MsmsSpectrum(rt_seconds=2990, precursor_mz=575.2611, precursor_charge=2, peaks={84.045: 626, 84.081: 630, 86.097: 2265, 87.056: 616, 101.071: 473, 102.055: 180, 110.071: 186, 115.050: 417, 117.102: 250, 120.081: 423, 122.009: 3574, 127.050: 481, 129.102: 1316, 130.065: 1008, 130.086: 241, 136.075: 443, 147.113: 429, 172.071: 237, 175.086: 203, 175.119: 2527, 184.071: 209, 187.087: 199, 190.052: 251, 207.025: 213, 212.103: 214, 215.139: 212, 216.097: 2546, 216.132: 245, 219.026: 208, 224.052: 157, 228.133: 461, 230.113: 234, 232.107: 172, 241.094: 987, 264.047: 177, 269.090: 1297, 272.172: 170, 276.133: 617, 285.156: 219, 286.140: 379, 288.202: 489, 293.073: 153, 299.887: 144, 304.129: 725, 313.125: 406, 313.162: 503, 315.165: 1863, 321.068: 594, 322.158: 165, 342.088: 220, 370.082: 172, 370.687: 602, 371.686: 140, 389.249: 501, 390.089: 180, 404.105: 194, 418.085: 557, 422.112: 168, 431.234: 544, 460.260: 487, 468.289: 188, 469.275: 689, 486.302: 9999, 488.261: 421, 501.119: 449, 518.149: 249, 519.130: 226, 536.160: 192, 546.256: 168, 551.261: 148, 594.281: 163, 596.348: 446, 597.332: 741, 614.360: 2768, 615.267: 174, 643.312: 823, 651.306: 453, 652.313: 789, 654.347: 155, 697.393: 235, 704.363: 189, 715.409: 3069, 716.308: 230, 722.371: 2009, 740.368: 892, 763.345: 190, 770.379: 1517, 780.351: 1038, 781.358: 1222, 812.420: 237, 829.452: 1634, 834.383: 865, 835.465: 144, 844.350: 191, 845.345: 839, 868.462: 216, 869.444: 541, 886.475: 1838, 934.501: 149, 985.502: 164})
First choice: GGC(+45.99)GNTQPTIR
Posterior probability: 99%
Chemical formula: C44H76N16O16S2 | Calculated mass: 1148.5067 Da | Share of listed intensity explained: 51% | Bonds covered: 9 of 10 | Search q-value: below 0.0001 | Taxon: Saccharomyces cerevisiae | Observed mass: 1148.508 Da
Fragment matches:
- 84.045: Q-NH3 immonium
- 86.097: L/I immonium
- 87.056: a2
- 101.071: Q immonium
- 115.050: b2
- 172.071: internal GN
- 175.119: y1
- 207.025: internal GC(+45.99)
- 212.103: internal TQ-H2O
- 215.139: internal TI
- 216.097: internal NT
- 230.113: internal TQ
- 264.047: b3
- 288.202: y2
- 293.073: a4
- 321.068: b4
- 389.249: y3
- 418.085: b5-NH3
- 468.289: y4-H2O
- 469.275: y4-NH3
- 486.302: y4
- 518.149: b6-H2O
- 519.130: b6-NH3
- 536.160: b6
- 596.348: y5-H2O
- 597.332: y5-NH3
- 614.360: y5
- 697.393: y6-H2O
- 715.409: y6
- 812.420: y7-NH3
- 829.452: y7
- 868.462: y8-H2O
- 869.444: y8-NH3
- 886.475: y8

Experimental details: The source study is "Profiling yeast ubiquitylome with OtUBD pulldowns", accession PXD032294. The material is from Saccharomyces cerevisiae. Conditions of this sample: material: whole cell lysate, affinity pulldown eluate; medium: YPD; time: mid-exponential phase. The sample was digested using trypsin. The mass spectrometer used for acquisition was Q Exactive.